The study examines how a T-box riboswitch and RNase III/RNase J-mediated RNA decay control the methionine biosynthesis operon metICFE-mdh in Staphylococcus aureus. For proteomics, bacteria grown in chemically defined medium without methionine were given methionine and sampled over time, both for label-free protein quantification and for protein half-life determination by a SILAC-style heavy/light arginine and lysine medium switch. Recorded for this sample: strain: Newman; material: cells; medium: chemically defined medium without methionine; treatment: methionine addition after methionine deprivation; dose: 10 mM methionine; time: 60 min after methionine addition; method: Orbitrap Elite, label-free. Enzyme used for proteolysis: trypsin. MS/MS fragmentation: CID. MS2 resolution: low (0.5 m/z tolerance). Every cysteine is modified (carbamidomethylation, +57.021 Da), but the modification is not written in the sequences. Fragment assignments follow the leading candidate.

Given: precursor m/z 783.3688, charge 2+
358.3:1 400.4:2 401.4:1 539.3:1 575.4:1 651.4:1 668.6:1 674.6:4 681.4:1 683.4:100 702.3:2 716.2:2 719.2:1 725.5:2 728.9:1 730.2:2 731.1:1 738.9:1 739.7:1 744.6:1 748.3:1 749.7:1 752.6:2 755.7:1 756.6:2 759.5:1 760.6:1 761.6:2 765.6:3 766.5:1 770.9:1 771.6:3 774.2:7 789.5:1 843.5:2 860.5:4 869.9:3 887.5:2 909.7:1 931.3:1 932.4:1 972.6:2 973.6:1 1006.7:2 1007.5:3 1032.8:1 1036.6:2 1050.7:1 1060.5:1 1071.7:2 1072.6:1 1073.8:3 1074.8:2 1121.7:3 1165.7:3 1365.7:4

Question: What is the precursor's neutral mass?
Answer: 1564.723 Da, i.e. (m/z − 1.00728) × 2.

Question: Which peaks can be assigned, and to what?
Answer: 860.5 is y8, 1007.5 is y9 +F, 1121.7 is y10 +N, 1365.7 is y12 +PF, 683.4 is y12²⁺, 843.5 is y8-NH3, 674.6 is y12-H2O²⁺

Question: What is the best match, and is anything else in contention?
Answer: SIPFNFASYM[+15.9949]SASK (confidence 99%)

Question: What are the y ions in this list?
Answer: y8, y9, y10 and y12.

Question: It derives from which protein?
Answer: Ribonucleoside-diphosphate reductase (nrdE, A0A0H3KF30), residues 104 to 117.